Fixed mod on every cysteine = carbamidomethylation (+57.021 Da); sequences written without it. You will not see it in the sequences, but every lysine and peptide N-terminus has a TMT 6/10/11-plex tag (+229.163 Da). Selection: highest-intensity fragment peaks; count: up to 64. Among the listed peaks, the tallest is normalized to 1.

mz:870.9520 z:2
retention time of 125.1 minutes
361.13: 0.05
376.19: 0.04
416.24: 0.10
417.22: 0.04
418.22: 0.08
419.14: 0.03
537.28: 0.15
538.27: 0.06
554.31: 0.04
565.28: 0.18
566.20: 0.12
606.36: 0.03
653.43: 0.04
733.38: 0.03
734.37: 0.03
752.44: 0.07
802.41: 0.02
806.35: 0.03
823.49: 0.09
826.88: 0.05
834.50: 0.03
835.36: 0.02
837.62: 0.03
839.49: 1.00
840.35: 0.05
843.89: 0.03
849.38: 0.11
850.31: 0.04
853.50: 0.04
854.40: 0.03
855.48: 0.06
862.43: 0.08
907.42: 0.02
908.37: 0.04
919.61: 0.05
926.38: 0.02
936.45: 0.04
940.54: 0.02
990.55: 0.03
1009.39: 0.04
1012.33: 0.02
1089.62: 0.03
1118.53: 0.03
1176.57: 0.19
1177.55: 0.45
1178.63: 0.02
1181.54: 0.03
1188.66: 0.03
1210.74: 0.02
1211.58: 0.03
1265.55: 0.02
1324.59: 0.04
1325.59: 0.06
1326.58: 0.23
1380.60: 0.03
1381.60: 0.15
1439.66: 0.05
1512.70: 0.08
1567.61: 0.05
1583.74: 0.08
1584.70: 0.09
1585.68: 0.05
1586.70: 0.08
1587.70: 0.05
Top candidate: MGFPATTFQDIQR
Match probability: 99%
Alternatives: n/a
PTMs: only the fixed ones
Theoretical neutral mass: 1739.8868 Da
Matched intensity: 21%
Bonds covered: 8 of 12
Source protein: Conserved oligomeric Golgi complex subunit 4 (COG4, Q9H9E3)
Precursor neutral mass: 1739.889 Da
Order taken from the database: P4-A5, F8-Q9, I11-R13
Assignments: 361.13 (b1) | 416.24 (y3) | 418.22 (b2) | 419.14 (b2 M+1) | 537.28 (a3) | 565.28 (b3) | 733.38 (b5) | 806.35 (y6) | 834.50 (b6) | 907.42 (y7) | 990.55 (y8-H2O) | 1176.57 (y10) | 1210.74 (b9) | 1325.59 (b10) | 1380.60 (y12)

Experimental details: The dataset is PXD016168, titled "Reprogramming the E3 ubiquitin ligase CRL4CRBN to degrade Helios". Species: Homo sapiens. Sample conditions: run type: fraction series; strain: Jurkat; material: cells; health: T-cell acute lymphoblastic leukemia cell line; time: 4 hours; tmt channels: vehicle (DMSO) x3, ALV1 1 µM, ALV2 1 µM; fraction: 6. Enzyme: trypsin. The instrument was Orbitrap Fusion Lumos, and the fragmentation method was CID. Fragment m/z values are accurate only to about 0.5.